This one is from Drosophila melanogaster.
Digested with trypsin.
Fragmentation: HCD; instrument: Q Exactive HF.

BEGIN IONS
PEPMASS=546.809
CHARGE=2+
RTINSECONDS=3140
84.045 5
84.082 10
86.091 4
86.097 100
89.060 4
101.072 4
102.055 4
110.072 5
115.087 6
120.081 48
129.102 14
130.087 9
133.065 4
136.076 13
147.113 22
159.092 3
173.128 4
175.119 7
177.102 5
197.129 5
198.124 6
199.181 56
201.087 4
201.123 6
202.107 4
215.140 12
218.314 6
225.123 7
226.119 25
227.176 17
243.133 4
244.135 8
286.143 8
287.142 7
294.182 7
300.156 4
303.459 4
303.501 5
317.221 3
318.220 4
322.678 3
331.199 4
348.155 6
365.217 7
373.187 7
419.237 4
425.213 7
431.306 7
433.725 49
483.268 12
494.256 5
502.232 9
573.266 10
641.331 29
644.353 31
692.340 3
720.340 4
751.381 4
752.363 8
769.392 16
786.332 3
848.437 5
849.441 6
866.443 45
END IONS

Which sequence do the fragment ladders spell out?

Neutral precursor mass: 1091.603 Da, from m/z 546.809 at charge 2+.

Beginning at water plus a proton (19.018), read the y ions from the C-terminus:
y1 147.113: +128.095 = K
y2 294.182: +147.069 = F
y3 365.217: +71.035 = A
y5 641.331: +276.114 = a mass that would fit E + F
y6 769.392: +128.061 = Q
y7 866.443: +97.051 = P
From the last y ion to the whole peptide (MH+): 226.17 = a mass that would fit L/I + L/I

Result: <gap 226.17>PQ<gap 276.114>AFK, incomplete where a mass is shown.

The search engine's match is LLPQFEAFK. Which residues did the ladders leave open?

226.17: LL, 226.168 by calculation
276.114: FE, 276.111 by calculation
Whole peptide: calculated 1091.602 Da, measured 1091.603.

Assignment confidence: 99%
Identified fragments: 86.097 is immonium L/I, 199.181 is a2, 433.725 is y7++, 120.081 is immonium F, 866.443 is y7, 641.331 is y5, 226.119 is int(PQ), 147.113 is y1, 227.176 is b2, 769.392 is y6, 129.102 is y1-H2O, 573.266 is int(PQFEA), 84.082 is immonium K-NH3, 130.087 is y1-NH3, 502.232 is int(PQFE), 752.363 is y6-NH3, 294.182 is y2, 425.213 is y7-NH3++, 365.217 is y3, 373.187 is int(PQF), 198.124 is int(PQ-CO), 348.155 is int(FEA), 848.437 is y7-H2O, 84.045 is immonium E-H2O, 201.087 is int(EA), 101.072 is immonium Q, 102.055 is immonium E, 720.340 is int(PQFEAF), 751.381 is y6-H2O